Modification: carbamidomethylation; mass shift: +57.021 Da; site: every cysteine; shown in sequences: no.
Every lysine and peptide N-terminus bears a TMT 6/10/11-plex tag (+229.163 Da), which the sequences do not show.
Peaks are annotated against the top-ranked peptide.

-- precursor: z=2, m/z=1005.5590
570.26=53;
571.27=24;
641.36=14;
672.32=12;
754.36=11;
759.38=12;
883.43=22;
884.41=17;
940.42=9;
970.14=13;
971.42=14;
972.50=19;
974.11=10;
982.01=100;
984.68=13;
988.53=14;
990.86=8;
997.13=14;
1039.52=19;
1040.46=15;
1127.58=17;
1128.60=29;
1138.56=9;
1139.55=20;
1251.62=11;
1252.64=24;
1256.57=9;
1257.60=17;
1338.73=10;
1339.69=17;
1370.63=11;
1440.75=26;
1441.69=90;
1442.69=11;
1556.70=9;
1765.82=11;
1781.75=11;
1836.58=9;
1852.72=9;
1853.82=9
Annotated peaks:
ion	m/z
b_3	570.26
b_3 isotope	571.27
b_4	641.36
y_6	672.32
b_5	754.36
y_7	759.38
b_6	883.43
b_7	940.42
y_9	971.42
b_8	1039.52
b_8 isotope	1040.46
y_11	1127.58
b_9	1138.56
b_10	1251.62
y_12	1256.57
b_11	1338.73
y_14	1440.75
Match: PQDALEGVVLSPSLEAR
Match confidence: high, 99%
Next best: -
Mods: only the fixed ones; Elemental formula: C85[13C]4H149N22[15N]O29; Explained intensity: 37%; Bonds covered: 9 of 16; Protein: ATPase family AAA domain-containing protein 3A (ATAD3A, Q9NVI7); Species: Homo sapiens; Observed mass: 2009.103 Da

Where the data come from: Sample organism: Homo sapiens. Enzyme used for proteolysis: trypsin. Fragment spectra were generated by CID and measured on Orbitrap Fusion Lumos. MS2 resolution: low (0.5 m/z tolerance).